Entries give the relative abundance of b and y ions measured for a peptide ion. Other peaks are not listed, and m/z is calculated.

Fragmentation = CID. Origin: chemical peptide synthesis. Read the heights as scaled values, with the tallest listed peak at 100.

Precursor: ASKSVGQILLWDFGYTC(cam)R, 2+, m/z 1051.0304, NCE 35
• 335.150 — 1 = y2
• 374.203 — 4 = b4
• 436.197 — 9 = y3
• 473.272 — 6 = b5
• 530.293 — 3 = b6
• 599.261 — 9 = y4
• 656.282 — 23 = y5
• 658.352 — 7 = b7
• 723.393 — 1 = b13^2+
• 751.904 — 1 = b14^2+
• 771.436 — 22 = b8
• 786.387 — 5 = y12^2+
• 803.350 — 100 = y6
• 814.898 — 1 = y13^2+
• 833.435 — 2 = b15^2+
• 864.432 — 3 = y14^2+
• 883.959 — 2 = b16^2+
• 884.520 — 25 = b9
• 907.948 — 4 = y15^2+
• 918.377 — 73 = y7
• 963.975 — 4 = b17^2+
• 971.996 — 27 = y16^2+
• 997.604 — 51 = b10
• 1015.512 — 10 = y17^2+
• 1104.457 — 99 = y8
• 1183.683 — 37 = b11
• 1217.541 — 72 = y9
• 1298.710 — 59 = b12
• 1330.625 — 77 = y10
• 1443.709 — 28 = y11
• 1445.779 — 14 = b13
• 1502.800 — 6 = b14
• 1571.767 — 10 = y12
• 1628.789 — 36 = y13
• 1665.864 — 8 = b15
• 1727.857 — 10 = y14
• 1766.911 — 2 = b16
• 1814.889 — 14 = y15
• 1926.942 — 4 = b17

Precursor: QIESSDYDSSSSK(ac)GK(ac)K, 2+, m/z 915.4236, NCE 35
• 317.218 — 5 = y2
• 371.193 — 8 = b3
• 374.240 — 25 = y3
• 458.225 — 4 = b4
• 544.345 — 13 = y4
• 545.257 — 5 = b5
• 585.786 — 2 = y10^2+
• 631.377 — 29 = y5
• 643.299 — 25 = y11^2+
• 660.284 — 15 = b6
• 686.815 — 4 = y12^2+
• 718.409 — 49 = y6
• 730.331 — 30 = y13^2+
• 757.318 — 2 = b14^2+
• 794.852 — 40 = y14^2+
• 805.441 — 64 = y7
• 823.347 — 15 = b7
• 842.371 — 2 = b15^2+
• 851.394 — 15 = y15^2+
• 892.473 — 100 = y8
• 938.374 — 18 = b8
• 1007.500 — 99 = y9
• 1025.406 — 11 = b9
• 1112.438 — 3 = b10
• 1170.564 — 67 = y10
• 1199.470 — 5 = b11
• 1285.591 — 34 = y11
• 1286.502 — 18 = b12
• 1372.623 — 30 = y12
• 1456.607 — 4 = b13
• 1459.655 — 39 = y13
• 1513.629 — 2 = b14
• 1588.697 — 28 = y14
• 1683.734 — 16 = b15

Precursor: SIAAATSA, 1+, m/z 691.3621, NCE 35
• 272.160 — 4 = b3
• 343.198 — 10 = b4
• 349.172 — 8 = y4
• 414.235 — 44 = b5
• 420.209 — 25 = y5
• 491.246 — 35 = y6
• 515.282 — 100 = b6
• 602.314 — 100 = b7

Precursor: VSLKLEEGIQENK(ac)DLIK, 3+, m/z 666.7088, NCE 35
• 260.197 — 9 = y2
• 300.192 — 2 = b3
• 329.710 — 4 = y5^2+
• 335.710 — 3 = b6^2+
• 373.281 — 6 = y3
• 386.732 — 3 = y6^2+
• 400.232 — 1 = b7^2+
• 428.287 — 7 = b4
• 428.742 — 5 = b8^2+
• 451.253 — 8 = y7^2+
• 485.284 — 17 = b9^2+
• 488.308 — 17 = y4
• 515.282 — 55 = y8^2+
• 541.371 — 10 = b5
• 549.314 — 35 = b10^2+
• 571.824 — 6 = y9^2+
• 600.335 — 14 = y10^2+
• 613.835 — 20 = b11^2+
• 658.413 — 100 = y5
• 670.413 — 3 = b6
• 670.856 — 2 = b12^2+
• 729.378 — 5 = y12^2+
• 755.909 — 22 = b13^2+
• 772.456 — 32 = y6
• 799.456 — 10 = b7
• 813.423 — 15 = b14^2+
• 849.967 — 6 = y14^2+
• 856.477 — 22 = b8
• 869.965 — 26 = b15^2+
• 901.499 — 35 = y7
• 906.509 — 9 = y15^2+
• 926.507 — 69 = b16^2+
• 950.025 — 6 = y16^2+
• 969.562 — 37 = b9
• 1029.557 — 19 = y8
• 1097.620 — 8 = b10
• 1199.663 — 1 = y10
• 1226.663 — 2 = b11

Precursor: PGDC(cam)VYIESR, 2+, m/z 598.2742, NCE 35
• 175.119 — 1 = y1
• 262.151 — 41 = y2
• 270.108 — 26 = b3
• 391.194 — 23 = y3
• 430.139 — 16 = b4
• 504.278 — 31 = y4
• 529.208 — 24 = b5
• 549.748 — 2 = y9^2+
• 667.341 — 100 = y5
• 692.271 — 16 = b6
• 766.409 — 31 = y6
• 805.355 — 11 = b7
• 926.440 — 26 = y7
• 934.398 — 23 = b8
• 1021.430 — 2 = b9
• 1041.467 — 20 = y8
• 1098.488 — 28 = y9

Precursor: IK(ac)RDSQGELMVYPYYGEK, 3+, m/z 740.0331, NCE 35
• 276.155 — 1 = y2
• 284.197 — 2 = b2
• 333.177 — 2 = y3
• 378.682 — 3 = y6^2+
• 414.222 — 1 = b7^2+
• 440.298 — 2 = b3
• 460.213 — 8 = y7^2+
• 478.743 — 12 = b8^2+
• 496.240 — 6 = y4
• 509.748 — 3 = y8^2+
• 535.285 — 35 = b9^2+
• 555.325 — 4 = b4
• 575.268 — 8 = y9^2+
• 600.806 — 33 = b10^2+
• 631.810 — 5 = y10^2+
• 642.357 — 21 = b5
• 650.340 — 94 = b11^2+
• 659.304 — 9 = y5
• 696.331 — 5 = y11^2+
• 724.842 — 10 = y12^2+
• 731.872 — 37 = b12^2+
• 756.356 — 68 = y6
• 770.416 — 3 = b6
• 780.398 — 2 = b13^2+
• 788.871 — 1 = y13^2+
• 827.437 — 2 = b7
• 832.387 — 2 = y14^2+
• 861.930 — 4 = b14^2+
• 889.901 — 1 = y15^2+
• 919.420 — 100 = y7
• 943.461 — 4 = b15^2+
• 956.480 — 10 = b8
• 967.951 — 5 = y16^2+
• 971.972 — 3 = b16^2+
• 1018.488 — 40 = y8
• 1036.493 — 11 = b17^2+
• 1053.004 — 1 = y17^2+
• 1069.564 — 8 = b9
• 1149.529 — 18 = y9
• 1200.604 — 4 = b10
• 1262.613 — 4 = y10
• 1299.673 — 3 = b11

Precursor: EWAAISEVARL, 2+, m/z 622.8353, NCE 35
• 288.203 — 21 = y2
• 316.129 — 6 = b2
• 337.695 — 2 = y6^2+
• 359.240 — 14 = y3
• 387.166 — 5 = b3
• 429.756 — 2 = y8^2+
• 458.309 — 24 = y4
• 465.274 — 4 = y9^2+
• 557.288 — 87 = b10^2+
• 558.314 — 62 = y10^2+
• 571.287 — 25 = b5
• 587.351 — 26 = y5
• 658.320 — 6 = b6
• 674.383 — 100 = y6
• 787.362 — 46 = b7
• 858.504 — 20 = y8
• 886.430 — 7 = b8
• 929.541 — 18 = y9
• 957.468 — 13 = b9
• 1113.569 — 4 = b10
• 1115.621 — 2 = y10

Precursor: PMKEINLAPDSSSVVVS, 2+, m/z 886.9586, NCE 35
• 357.195 — 4 = b3
• 486.238 — 4 = b4
• 555.287 — 10 = b10^2+
• 577.319 — 2 = y6
• 599.322 — 14 = b5
• 642.319 — 1 = b12^2+
• 664.351 — 3 = y7
• 685.835 — 6 = b13^2+
• 713.365 — 13 = b6
• 735.369 — 16 = b14^2+
• 779.378 — 4 = y8
• 784.903 — 29 = b15^2+
• 826.449 — 88 = b7
• 834.437 — 37 = b16^2+
• 838.432 — 5 = y16^2+
• 876.431 — 27 = y9
• 897.486 — 100 = b8
• 947.468 — 32 = y10
• 994.539 — 4 = b9
• 1060.552 — 4 = y11
• 1109.566 — 11 = b10
• 1174.595 — 8 = y12
• 1196.598 — 3 = b11
• 1283.630 — 3 = b12
• 1287.679 — 2 = y13
• 1370.662 — 3 = b13
• 1469.730 — 8 = b14
• 1568.799 — 3 = b15

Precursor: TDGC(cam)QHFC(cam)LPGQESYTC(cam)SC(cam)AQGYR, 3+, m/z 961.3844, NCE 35
• 338.182 — 1 = y2
• 395.204 — 9 = y3
• 523.262 — 7 = y4
• 551.724 — 1 = y9^2+
• 560.221 — 2 = b9^2+
• 562.193 — 2 = b5
• 594.299 — 8 = y5
• 633.255 — 2 = y10^2+
• 676.772 — 2 = y11^2+
• 699.252 — 3 = b6
• 701.287 — 6 = b12^2+
• 741.293 — 2 = y12^2+
• 754.330 — 11 = y6
• 765.809 — 12 = b13^2+
• 805.322 — 2 = y13^2+
• 809.325 — 7 = b14^2+
• 841.362 — 18 = y7
• 846.320 — 4 = b7
• 882.359 — 100 = y15^2+
• 890.856 — 19 = b15^2+
• 938.901 — 5 = y16^2+
• 941.380 — 16 = b16^2+
• 1001.393 — 18 = y8
• 1006.351 — 8 = b8
• 1018.917 — 3 = y17^2+
• 1021.396 — 7 = b17^2+
• 1064.911 — 2 = b18^2+
• 1092.451 — 1 = y18^2+
• 1102.440 — 33 = y9
• 1119.435 — 55 = b9
• 1144.927 — 5 = b19^2+
• 1160.980 — 3 = y19^2+
• 1180.445 — 7 = b20^2+
• 1216.487 — 1 = b10
• 1244.475 — 14 = b21^2+
• 1265.504 — 9 = y10
• 1272.985 — 2 = b22^2+
• 1273.509 — 6 = b11
• 1352.536 — 13 = y11
• 1354.517 — 13 = b23^2+
• 1401.567 — 3 = b12
• 1481.578 — 5 = y12
• 1530.610 — 2 = b13
• 1780.705 — 1 = b15

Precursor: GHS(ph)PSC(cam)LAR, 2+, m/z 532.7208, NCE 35
• 175.119 — 3 = y1
• 195.088 — 24 = b2
• 246.156 — 13 = y2
• 359.240 — 4 = y3
• 362.086 — 15 = b3
• 504.210 — 5 = y8^2+
• 519.271 — 5 = y4
• 606.303 — 4 = y5
• 703.356 — 100 = y6
• 706.201 — 2 = b6
• 819.286 — 2 = b7
• 870.354 — 25 = y7
• 890.323 — 4 = b8

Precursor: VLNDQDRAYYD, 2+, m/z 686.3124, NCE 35
• 213.160 — 2 = b2
• 297.108 — 45 = y2
• 327.203 — 6 = b3
• 344.158 — 1 = y5^2+
• 421.212 — 1 = b7^2+
• 442.230 — 11 = b4
• 456.730 — 3 = b8^2+
• 460.171 — 7 = y3
• 523.215 — 2 = y8^2+
• 531.209 — 4 = y4
• 538.262 — 12 = b9^2+
• 570.288 — 37 = b5
• 580.236 — 15 = y9^2+
• 619.794 — 90 = b10^2+
• 636.778 — 18 = y10^2+
• 802.337 — 8 = y6
• 841.416 — 9 = b7
• 912.453 — 19 = b8
• 930.395 — 7 = y7
• 1045.422 — 4 = y8
• 1075.517 — 100 = b9
• 1159.465 — 17 = y9
• 1238.580 — 1 = b10

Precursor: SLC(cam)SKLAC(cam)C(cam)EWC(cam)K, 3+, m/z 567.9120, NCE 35
• 201.123 — 5 = b2
• 361.154 — 2 = b3
• 471.667 — 3 = y6^2+
• 493.223 — 4 = y3
• 622.265 — 2 = y4
• 627.775 — 2 = y9^2+
• 671.291 — 18 = y10^2+
• 751.306 — 100 = y11^2+
• 760.402 — 2 = b7
• 778.312 — 2 = b12^2+
• 782.296 — 2 = y5
• 920.433 — 2 = b8

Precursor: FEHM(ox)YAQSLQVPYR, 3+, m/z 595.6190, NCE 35
• 175.119 — 4 = y1
• 218.121 — 3 = y3^2+
• 267.655 — 2 = y4^2+
• 277.118 — 5 = b2
• 331.685 — 7 = y5^2+
• 338.182 — 2 = y2
• 388.227 — 9 = y6^2+
• 398.160 — 5 = b6^2+
• 431.743 — 6 = y7^2+
• 435.235 — 70 = y3
• 462.189 — 22 = b7^2+
• 495.772 — 5 = y8^2+
• 505.705 — 19 = b8^2+
• 531.291 — 5 = y9^2+
• 534.303 — 56 = y4
• 561.213 — 5 = b4
• 562.247 — 50 = b9^2+
• 612.822 — 6 = y10^2+
• 626.277 — 60 = b10^2+
• 662.362 — 100 = y5
• 675.811 — 73 = b11^2+
• 686.340 — 2 = y11^2+
• 724.276 — 4 = b5
• 754.869 — 5 = y12^2+
• 775.446 — 13 = y6
• 795.313 — 8 = b6
• 805.869 — 4 = b13^2+
• 819.391 — 1 = y13^2+
• 862.478 — 16 = y7
• 923.372 — 11 = b7
• 990.537 — 4 = y8
• 1010.404 — 7 = b8
• 1123.488 — 5 = b9

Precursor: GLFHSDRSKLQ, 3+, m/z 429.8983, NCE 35
• 147.076 — 2 = y1
• 171.113 — 4 = b2
• 316.198 — 6 = y5^2+
• 318.181 — 2 = b3
• 373.711 — 43 = y6^2+
• 407.204 — 2 = b7^2+
• 417.227 — 14 = y7^2+
• 455.240 — 2 = b4
• 485.757 — 28 = y8^2+
• 542.272 — 4 = b5
• 559.291 — 100 = y9^2+
• 571.309 — 12 = b10^2+
• 631.389 — 1 = y5
• 657.299 — 1 = b6
• 833.448 — 2 = y7